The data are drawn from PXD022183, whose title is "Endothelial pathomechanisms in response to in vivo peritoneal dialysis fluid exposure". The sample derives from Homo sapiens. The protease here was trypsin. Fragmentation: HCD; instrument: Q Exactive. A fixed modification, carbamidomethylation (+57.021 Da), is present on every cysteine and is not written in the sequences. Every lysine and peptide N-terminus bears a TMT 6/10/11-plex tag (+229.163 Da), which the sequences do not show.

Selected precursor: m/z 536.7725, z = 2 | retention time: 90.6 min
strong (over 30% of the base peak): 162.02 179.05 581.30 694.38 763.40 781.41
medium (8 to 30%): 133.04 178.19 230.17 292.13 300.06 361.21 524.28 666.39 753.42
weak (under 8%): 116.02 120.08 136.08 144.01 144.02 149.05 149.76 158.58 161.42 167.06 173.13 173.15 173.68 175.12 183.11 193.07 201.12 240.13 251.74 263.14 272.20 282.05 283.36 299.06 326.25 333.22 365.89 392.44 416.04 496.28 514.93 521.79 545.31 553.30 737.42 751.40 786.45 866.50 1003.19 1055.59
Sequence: MYGISLC 99%
Chemical formula: C44[13C]4H78N9[15N]O13S2
Calculated mass: 1071.5296 Da
Precursor error: +0.8 ppm
Intensity explained: 78%
Species: Homo sapiens
Order taken from the database: none
Identified fragments: 133.04 (immonium C(cam)), 136.08 (immonium Y), 173.13 (internal IS-CO), 179.05 (y1), 183.11 (internal IS-H2O), 201.12 (internal IS), 230.17 (tag ion), 292.13 (y2), 333.22 (a1), 361.21 (b1), 496.28 (a2), 524.28 (b2), 553.30 (a3), 581.30 (b3), 666.39 (a4), 694.38 (b4), 753.42 (a5), 763.40 (b5-H2O), 781.41 (b5)